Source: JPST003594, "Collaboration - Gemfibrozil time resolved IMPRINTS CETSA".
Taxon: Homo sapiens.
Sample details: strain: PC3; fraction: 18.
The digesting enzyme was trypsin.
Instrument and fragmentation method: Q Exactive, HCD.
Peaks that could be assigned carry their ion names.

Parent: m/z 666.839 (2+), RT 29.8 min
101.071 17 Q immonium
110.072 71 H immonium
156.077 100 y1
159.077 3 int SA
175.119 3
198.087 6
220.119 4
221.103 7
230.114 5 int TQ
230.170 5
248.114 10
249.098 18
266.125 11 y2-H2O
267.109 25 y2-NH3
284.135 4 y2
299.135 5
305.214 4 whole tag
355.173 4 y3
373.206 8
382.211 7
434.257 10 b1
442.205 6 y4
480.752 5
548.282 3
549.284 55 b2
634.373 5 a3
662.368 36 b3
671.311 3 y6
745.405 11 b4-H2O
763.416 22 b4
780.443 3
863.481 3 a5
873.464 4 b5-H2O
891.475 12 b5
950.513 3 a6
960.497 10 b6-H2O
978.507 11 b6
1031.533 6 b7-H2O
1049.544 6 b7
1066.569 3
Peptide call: [TMTpro]-EDITQSAQH, 99%
Modified residues: a TMTpro tag on the N-terminus | Calculated mass: 1331.6642 Da | Matched intensity: 84% | Cleavages seen: 8 of 8 | Protein's organism: Homo sapiens | Precursor neutral mass: 1331.663 Da